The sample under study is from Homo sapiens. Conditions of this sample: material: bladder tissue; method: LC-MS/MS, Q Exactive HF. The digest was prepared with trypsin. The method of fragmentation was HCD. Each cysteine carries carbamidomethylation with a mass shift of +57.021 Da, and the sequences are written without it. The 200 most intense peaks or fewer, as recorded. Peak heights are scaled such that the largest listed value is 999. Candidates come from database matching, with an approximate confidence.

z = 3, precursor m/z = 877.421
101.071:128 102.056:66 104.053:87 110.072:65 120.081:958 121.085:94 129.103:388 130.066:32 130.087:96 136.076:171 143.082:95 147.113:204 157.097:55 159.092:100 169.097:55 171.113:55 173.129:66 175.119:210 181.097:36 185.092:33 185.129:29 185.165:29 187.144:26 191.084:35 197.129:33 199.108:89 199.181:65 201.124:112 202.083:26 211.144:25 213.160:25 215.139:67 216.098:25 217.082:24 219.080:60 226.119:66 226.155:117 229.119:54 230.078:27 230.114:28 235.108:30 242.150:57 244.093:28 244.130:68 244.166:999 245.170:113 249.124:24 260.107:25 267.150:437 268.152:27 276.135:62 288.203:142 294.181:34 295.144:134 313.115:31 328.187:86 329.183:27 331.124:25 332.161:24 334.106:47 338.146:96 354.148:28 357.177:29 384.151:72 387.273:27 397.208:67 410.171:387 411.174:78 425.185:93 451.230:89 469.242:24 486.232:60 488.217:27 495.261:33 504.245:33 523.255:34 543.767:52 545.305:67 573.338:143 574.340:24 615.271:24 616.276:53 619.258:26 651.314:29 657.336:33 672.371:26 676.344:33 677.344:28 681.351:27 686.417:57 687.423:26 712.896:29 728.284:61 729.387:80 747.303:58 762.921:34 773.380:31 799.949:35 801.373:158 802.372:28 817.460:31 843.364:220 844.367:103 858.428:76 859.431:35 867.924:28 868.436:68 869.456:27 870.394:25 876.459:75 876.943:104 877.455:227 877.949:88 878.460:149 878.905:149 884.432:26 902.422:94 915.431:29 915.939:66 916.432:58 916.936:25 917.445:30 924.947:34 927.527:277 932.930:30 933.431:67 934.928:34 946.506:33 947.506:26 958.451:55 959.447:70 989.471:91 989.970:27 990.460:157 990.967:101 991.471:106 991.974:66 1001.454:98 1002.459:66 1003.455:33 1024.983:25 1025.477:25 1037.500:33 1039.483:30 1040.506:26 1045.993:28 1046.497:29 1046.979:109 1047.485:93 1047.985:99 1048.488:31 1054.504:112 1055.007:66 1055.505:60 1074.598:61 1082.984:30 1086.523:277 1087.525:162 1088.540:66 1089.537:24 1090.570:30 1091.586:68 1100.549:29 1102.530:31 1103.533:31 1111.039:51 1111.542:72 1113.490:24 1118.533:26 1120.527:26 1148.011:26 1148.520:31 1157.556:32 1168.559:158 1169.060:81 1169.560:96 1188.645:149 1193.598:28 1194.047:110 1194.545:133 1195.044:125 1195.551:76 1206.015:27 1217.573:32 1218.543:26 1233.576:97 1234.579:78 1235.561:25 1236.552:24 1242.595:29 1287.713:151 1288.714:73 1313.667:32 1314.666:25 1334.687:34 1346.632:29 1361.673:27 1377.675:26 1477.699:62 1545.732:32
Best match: FFDLQMQMLDKFPMEGGQKDPK - 0.99
Modifications: none
Calculated mass: 2629.2379 Da
From protein: SH3 and PX domain-containing protein 2B (SH3PXD2B, A1X283)
Organism: Homo sapiens
Peak assignments: 244.166 y2, 120.081 F immonium, 267.150 a2, 129.103 y1-18, 410.171 b3, 1086.523 y10, 147.113 y1, 1087.525 y10+i, 1168.559 y20^2, 990.460 y17^2, 295.144 b2, 1194.545 b20^2+i, 101.071 Q immonium, 1195.044 b20^2+2i, 226.155 y2-18, 245.170 y2+i, 1054.504 y18^2, 201.124 int(DL-28), 1194.047 b20^2, 991.471 y17^2+2i, 990.967 y17^2+i, 1233.576 y11, 130.087 y1-17, 1169.560 y20^2+2i, 121.085 F immonium+i, 989.471 y9, 104.053 M immonium, 1169.060 y20^2+i, 729.387 y7, 411.174 b3+i, 1234.579 y11+i, 858.428 y8, 1195.551 b20^2+3i, 1111.542 y19^2+i, 244.130 int(DK), 915.939 y16-18^2, 102.056 E immonium, 991.974 y17^2+3i, 1055.007 y18^2+i, 486.232 y9-18^2, 1055.505 y18^2+2i, 242.150 int(LQ), 229.119 int(DL), 543.767 y10^2, 1111.039 y19^2, 859.431 y8+i, 924.947 y16^2, 523.255 b4, 495.261 a4, 504.245 int(FDLQ), 1102.530 y19-17^2, 1046.497 y18-17^2+i, 651.314 b5, 357.177 int(DLQ), 244.093 int(EGG), 1045.993 y18-17^2, 681.351 y12^2, 488.217 int(DLQM), 268.152 a2+i, 1361.673 y12, 672.371 y6, 260.107 int(QM), 469.242 int(QKDP)